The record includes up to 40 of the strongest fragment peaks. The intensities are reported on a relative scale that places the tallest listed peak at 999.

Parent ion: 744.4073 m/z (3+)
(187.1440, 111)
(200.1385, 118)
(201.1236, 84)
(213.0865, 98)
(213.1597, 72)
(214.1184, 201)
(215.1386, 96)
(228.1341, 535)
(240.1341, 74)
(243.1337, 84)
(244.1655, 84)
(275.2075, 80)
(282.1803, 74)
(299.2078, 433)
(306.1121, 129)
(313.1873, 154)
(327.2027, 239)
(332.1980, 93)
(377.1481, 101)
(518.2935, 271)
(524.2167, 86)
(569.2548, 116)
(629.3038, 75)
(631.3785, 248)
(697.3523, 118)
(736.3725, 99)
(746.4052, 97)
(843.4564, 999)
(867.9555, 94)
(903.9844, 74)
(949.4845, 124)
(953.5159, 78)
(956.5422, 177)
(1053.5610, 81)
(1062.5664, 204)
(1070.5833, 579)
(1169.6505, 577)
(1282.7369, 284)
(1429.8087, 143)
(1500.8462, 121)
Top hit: LGGVVASM[Oxidation]AFIVNLPDIGGEKK
Est. probability: 0.99
Modified residues: oxidation on M8; Formula: C100H167N25O30S; Intensity explained: 85%; Cleavages seen: 14 of 21; Protein match: Adenine phosphoribosyltransferase (apt, Q8KFM9); Protein positions: 139-160; Species: Chlorobaculum tepidum; Stretches of unproven order: L1-G3, V5-A6, S7-M8, G18-E20
Annotated peaks: 200.1385 a_3 | 213.0865 internal PD | 213.1597 internal IV | 214.1184 internal VN | 228.1341 b_3 | 275.2075 y_2 | 299.2078 a_4 | 306.1121 internal ASM[Oxidation] | 313.1873 internal GGVV | 327.2027 b_4 | 332.1980 internal AFI | 377.1481 internal ASM[Oxidation]A | 518.2935 y_5 | 569.2548 internal PDIGGE | 631.3785 y_6 | 746.4052 y_7 | 843.4564 y_8 | 867.9555 y_16(2+) | 949.4845 b_10 | 956.5422 y_9 | 1053.5610 y_10-17 | 1062.5664 b_11 | 1070.5833 y_10 | 1169.6505 y_11 | 1282.7369 y_12 | 1429.8087 y_13 | 1500.8462 y_14

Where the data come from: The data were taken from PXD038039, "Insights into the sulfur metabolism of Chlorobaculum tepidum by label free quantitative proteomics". Sample: Chlorobaculum tepidum TLS. Recorded for this sample: material: whole cell lysate; time: 20 hours post incubation. Proteins were cut into peptides with trypsin. Ion dissociation was performed by HCD.